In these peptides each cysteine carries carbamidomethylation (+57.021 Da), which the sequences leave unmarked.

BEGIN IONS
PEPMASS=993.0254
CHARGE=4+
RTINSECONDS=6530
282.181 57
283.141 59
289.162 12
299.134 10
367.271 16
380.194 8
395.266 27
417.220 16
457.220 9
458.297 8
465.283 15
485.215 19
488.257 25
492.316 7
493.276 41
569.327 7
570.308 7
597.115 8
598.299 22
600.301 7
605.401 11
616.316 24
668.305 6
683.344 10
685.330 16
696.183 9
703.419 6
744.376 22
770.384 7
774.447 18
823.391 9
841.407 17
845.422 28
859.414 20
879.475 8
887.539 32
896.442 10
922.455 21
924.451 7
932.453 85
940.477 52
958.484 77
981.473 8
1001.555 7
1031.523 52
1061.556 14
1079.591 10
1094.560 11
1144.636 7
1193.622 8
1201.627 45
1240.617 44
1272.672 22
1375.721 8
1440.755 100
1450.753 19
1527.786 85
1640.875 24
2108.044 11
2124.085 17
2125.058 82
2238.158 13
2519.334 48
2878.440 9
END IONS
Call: TSSNPLTSAVPGQPIPLAIPSNWISPAAGLVSTQQAQNR (confidence 99%)
Mass error: -0.8 ppm | Cleavages seen: 19 of 38 | Source protein: Uncharacterized protein (SMACR_06570, A0A8S8ZS39) | Location: 59-97 | Taxon: Sordaria macrospora | Neutral mass: 3968.072 Da | Residues whose order the peaks leave open: T1-L6, T7-A9, P11-Q13, P14-I15, P16-A18, I19-W23, P26-A27, G29-L30, N38-R39
Fragment annotation: 289.162 y(2) | 417.220 y(3) | 488.257 y(4) | 616.316 y(5) | 744.376 y(6) | 845.422 y(7) | 932.453 y(8) | 1031.523 y(9) | 1201.627 y(11) | 1272.672 y(12) | 1440.755 y(14) | 1527.786 y(15) | 1640.875 y(16) | 2238.158 y(21) | 2519.334 y(24) | 600.301 b(6) | 859.414 b(9) | 958.484 b(10) | 1240.617 b(13) | 1450.753 b(15) | 2108.044 y(20)-NH3 | 841.407 b(9)-H2O | 940.477 b(10)-H2O | 282.181 int(PLA) | 283.141 int(PGQ) | 299.134 int(SNP) | 380.194 int(PGQP) | 395.266 int(IPLA) | 485.215 int(PSNW) | 492.316 int(PIPLA) | 493.276 int(PGQPI) | 569.327 int(PLTSAV) | 598.299 int(PSNWI) | 605.401 int(PIPLAI) | 685.330 int(PSNWIS)

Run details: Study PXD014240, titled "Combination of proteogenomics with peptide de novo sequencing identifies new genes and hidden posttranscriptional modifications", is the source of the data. The specimen is from Sordaria macrospora. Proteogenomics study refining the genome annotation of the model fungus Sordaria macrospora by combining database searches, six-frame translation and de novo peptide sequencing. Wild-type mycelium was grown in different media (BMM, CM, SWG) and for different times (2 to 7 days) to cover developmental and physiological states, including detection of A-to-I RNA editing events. Cleavage enzyme: trypsin.